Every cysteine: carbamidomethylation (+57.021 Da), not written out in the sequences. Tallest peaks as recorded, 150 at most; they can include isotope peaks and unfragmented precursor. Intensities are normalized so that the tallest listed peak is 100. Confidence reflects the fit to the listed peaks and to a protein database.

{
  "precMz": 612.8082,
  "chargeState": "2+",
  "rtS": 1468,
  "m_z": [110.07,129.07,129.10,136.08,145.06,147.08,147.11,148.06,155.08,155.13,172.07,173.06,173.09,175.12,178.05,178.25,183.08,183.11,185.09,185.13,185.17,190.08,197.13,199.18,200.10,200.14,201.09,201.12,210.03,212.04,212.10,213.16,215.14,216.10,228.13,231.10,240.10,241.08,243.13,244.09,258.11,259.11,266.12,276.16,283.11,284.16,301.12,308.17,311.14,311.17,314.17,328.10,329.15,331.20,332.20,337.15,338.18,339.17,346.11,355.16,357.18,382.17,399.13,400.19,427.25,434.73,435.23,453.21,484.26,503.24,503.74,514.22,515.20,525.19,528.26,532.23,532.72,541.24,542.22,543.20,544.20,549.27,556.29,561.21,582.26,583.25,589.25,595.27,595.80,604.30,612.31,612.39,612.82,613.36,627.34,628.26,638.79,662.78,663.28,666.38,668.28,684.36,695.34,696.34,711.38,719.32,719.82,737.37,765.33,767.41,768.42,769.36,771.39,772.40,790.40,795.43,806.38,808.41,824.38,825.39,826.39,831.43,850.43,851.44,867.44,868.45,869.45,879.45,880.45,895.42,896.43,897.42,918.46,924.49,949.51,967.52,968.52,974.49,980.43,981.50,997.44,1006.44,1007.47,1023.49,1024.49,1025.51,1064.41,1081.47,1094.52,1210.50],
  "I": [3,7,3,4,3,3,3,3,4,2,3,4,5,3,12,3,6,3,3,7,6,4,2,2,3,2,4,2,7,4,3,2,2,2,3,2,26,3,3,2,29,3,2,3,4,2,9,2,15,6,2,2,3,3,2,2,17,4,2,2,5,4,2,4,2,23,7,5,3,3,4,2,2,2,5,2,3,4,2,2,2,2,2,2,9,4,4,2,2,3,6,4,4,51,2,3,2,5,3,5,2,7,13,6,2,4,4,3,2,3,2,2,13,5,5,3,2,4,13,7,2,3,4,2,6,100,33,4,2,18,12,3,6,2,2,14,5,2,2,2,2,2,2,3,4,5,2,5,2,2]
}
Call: EQVPSGAELER[Label:13C(6)15N(4)] 99%
Calculated mass: 1223.6021 Da
Error: -0.2 ppm
Bonds covered: 8 of 10
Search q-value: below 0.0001
Protein: LIM domain only protein 7 (LMO7, Q8WWI1)
Precursor neutral mass: 1223.602 Da
Ion assignments:
| m/z | ion |
|---|---|
| 185.13 | y1 |
| 216.10 | int SGA |
| 240.10 | b2-H2O |
| 241.08 | b2-NH3 |
| 258.11 | b2 |
| 259.11 | b2 isotope |
| 284.16 | int VPS |
| 314.17 | y2 |
| 339.17 | b3-H2O |
| 357.18 | b3 |
| 427.25 | y3 |
| 434.73 | y8²⁺ |
| 435.23 | y8²⁺ isotope |
| 484.26 | y9²⁺ |
| 604.30 | precursor-NH3²⁺ |
| 627.34 | y5 |
| 684.36 | y6 |
| 771.39 | y7 |
| 772.40 | y7 isotope |
| 850.43 | y8-H2O |
| 851.44 | y8-H2O isotope |
| 868.45 | y8 |
| 869.45 | y8 isotope |
| 967.52 | y9 |
| 968.52 | y9 isotope |

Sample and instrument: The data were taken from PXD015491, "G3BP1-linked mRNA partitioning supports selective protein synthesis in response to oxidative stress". Organism: Homo sapiens. The study asks how the stress granule nucleator G3BP1 partitions mRNAs and proteins under arsenite-induced oxidative stress in prostate cancer PC-3 cells. For proteomics, APEX proximity labelling compared heavy SILAC cells expressing APEX-G3BP1 with light SILAC cells expressing empty APEX vector, with or without arsenite. Biotinylated proteins were pulled down with streptavidin and the light and heavy samples were mixed per run. Proteolysis: trypsin. MS instrument: Orbitrap Fusion Lumos | fragmentation: HCD.